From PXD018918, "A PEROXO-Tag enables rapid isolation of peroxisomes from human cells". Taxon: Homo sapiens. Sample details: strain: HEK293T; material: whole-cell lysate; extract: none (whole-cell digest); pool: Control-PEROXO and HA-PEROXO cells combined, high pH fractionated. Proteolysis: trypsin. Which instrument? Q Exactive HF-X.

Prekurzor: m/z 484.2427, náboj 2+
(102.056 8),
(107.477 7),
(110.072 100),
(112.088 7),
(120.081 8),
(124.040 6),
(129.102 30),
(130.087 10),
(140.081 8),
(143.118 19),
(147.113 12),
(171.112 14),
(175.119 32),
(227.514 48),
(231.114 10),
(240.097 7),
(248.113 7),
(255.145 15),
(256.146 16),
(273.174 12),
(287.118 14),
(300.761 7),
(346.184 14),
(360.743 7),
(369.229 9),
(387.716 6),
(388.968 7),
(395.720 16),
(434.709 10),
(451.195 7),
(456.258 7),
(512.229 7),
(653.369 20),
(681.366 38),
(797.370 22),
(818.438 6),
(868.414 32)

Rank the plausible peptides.
VAERPQHM
P(correct): 98%

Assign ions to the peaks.
110.072  imm. H
681.366  b6
868.414  y7
797.370  y6
143.118  a2
287.118  y2
171.112  b2
434.709  y7++
102.056  imm. E
456.258  b4
512.229  y4
112.088  imm. R-NH3
818.438  b7

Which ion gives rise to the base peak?
The ion at m/z 110.072 is imm. H, corresponding to the immonium ion of histidine.

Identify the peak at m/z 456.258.
m/z 456.258 is identified as b4, representing the first 4 residues (VAER), charge 1+.

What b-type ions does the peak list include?
b2, b4, b6 and b7.